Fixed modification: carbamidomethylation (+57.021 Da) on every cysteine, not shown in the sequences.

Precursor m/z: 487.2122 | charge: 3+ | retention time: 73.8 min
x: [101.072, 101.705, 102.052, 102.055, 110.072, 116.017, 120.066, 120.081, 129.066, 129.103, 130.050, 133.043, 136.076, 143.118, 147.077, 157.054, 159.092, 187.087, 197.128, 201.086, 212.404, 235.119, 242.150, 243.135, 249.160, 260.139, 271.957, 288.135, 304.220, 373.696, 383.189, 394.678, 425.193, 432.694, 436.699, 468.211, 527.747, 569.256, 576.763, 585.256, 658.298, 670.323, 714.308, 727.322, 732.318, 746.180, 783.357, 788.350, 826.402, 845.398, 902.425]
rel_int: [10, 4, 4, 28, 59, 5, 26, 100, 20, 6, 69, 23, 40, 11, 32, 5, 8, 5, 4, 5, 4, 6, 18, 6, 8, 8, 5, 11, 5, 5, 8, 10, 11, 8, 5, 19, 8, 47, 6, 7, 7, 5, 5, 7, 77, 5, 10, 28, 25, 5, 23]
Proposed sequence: TWHPEHFFCAQ (prob. 99%)
Modified residues: only the fixed ones
Precursor mass error: +0.6 ppm
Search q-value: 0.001
Neutral mass: 1458.615 Da
Peptide ends: one end was not made by the enzyme
Peak labels: immonium F (120.081), y1-NH3 (130.050), immonium H (110.072), y1 (147.077), b6 (788.350), immonium E (102.055), immonium C(cam) (133.043), y1-H2O (129.066), b7^2 (468.211), b2 (288.135), b3 (425.193), b6^2 (394.678), immonium Q (101.072), a2 (260.139), immonium W (159.092), int(PEHFF) (658.298), int(HP) (235.119), y2-NH3 (201.086)

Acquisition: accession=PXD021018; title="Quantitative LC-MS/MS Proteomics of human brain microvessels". Derived from Homo sapiens. Sample conditions: material: brain microvessels; extract: tryptic peptides (FASP). Proteins were proteolysed with trypsin. Fragment spectra were generated by HCD and measured on Q Exactive HF.